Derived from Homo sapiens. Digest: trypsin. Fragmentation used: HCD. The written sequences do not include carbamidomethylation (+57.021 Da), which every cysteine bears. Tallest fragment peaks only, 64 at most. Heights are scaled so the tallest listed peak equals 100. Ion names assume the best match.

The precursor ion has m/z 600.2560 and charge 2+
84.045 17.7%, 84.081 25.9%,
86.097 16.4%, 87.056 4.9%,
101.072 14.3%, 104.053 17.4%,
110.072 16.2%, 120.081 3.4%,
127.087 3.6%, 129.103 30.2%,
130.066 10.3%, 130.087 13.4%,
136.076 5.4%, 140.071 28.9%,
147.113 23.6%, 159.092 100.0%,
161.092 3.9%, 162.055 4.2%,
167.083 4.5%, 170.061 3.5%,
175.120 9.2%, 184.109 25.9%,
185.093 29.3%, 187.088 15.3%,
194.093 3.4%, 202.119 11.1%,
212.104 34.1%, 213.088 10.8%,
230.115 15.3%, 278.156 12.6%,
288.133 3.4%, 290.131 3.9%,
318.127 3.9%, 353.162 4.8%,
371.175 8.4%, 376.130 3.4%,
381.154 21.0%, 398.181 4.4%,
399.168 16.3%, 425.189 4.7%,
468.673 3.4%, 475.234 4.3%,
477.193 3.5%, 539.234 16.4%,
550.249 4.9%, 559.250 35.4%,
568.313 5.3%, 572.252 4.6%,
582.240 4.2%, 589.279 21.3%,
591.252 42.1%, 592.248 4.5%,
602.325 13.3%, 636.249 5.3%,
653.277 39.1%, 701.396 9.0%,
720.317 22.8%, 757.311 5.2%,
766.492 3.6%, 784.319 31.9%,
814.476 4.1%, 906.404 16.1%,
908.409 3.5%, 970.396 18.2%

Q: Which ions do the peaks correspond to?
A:
147.113,y1 +K
278.156,y2 +M
425.189,y3 +M(+15.99)
539.234,y4 +N
653.277,y5 +N
784.319,y6 +M
970.396,y7 +W
230.115,b2 +QT
129.103,y1-H2O
130.087,y1-NH3
475.234,y4-CH4SO
589.279,y5-CH4SO
636.249,y5-NH3
720.317,y6-CH4SO
906.404,y7-CH4SO
477.193,y7-NH3++
212.104,b2-H2O
213.088,b2-NH3
398.181,b3-H2O
399.168,b3-NH3
757.311,b6-H2O
101.072,a1
202.119,a2
591.252,precursor-H2O++
288.133,internal-TW
290.131,internal-WM-CO
318.127,internal-WM
376.130,internal-NNM(+15.99)
84.045,immonium Q-NH3
84.081,immonium K-NH3
87.056,immonium N
104.053,immonium M
159.092,immonium W

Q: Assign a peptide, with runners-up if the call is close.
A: QTWMNNM(+15.99)MK
Assignment confidence: high
Runners-up: QTWMNNMM(+15.99)K - very low
The peaks do not settle the modification site.

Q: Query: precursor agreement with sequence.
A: The calculated m/z equals 600.2539; accordingly, the error equals +3.4 ppm.

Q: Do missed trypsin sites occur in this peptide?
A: It has none.

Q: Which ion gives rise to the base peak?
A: That peak, m/z 159.092, is immonium W: the immonium ion of tryptophan.